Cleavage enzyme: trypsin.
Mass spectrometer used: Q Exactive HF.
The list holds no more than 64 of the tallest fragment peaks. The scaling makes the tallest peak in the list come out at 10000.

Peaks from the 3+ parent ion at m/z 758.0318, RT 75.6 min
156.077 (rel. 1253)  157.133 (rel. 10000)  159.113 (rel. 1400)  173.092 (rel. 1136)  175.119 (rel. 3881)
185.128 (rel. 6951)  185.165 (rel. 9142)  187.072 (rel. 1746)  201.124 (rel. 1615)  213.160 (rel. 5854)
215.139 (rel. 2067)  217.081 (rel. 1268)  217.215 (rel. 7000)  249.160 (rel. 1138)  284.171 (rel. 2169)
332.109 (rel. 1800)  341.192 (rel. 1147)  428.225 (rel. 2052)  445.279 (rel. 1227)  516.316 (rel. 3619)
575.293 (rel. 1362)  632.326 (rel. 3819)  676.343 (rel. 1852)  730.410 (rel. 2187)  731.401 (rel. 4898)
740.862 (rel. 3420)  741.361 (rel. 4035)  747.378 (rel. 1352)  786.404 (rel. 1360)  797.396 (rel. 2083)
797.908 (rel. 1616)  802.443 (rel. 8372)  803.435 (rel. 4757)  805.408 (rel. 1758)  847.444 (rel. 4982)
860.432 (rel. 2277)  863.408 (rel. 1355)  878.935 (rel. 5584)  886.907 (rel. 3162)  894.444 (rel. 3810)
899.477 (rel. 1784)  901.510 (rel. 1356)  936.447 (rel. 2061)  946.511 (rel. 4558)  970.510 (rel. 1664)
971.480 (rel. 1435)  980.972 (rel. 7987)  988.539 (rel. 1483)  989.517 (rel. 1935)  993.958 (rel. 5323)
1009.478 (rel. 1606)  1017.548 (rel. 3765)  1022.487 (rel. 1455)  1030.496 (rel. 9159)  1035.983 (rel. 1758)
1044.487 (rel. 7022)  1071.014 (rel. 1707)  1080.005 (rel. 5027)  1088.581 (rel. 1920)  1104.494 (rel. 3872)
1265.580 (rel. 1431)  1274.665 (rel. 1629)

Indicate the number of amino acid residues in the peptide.
Number of residues: 20.

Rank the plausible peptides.
1) IATDDYLTDRVDFATFSGHK (high, 99%)

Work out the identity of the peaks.
284.17 y2; 341.19 y3; 428.23 y4; 575.29 y5; 676.34 y6; 747.38 y7; 894.44 y8; 1009.48 y9; 740.86 y13^2; 797.40 y14^2; 878.94 y15^2; 936.45 y16^2; 993.96 y17^2; 1044.49 y18^2; 1080.01 y19^2; 185.13 b2; 1035.98 y18-17^2; 157.13 a2; 332.11 int TDD; 741.36 y13^2 iso1

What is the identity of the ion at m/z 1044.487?
m/z 1044.487 is y18^2: the last 18 residues (TDDYLTDRVDFATFSGHK), charge 2+.

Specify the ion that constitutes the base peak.
What appears at m/z 157.133 is a2, namely the first 2 residues (IA), charge 1+, minus CO.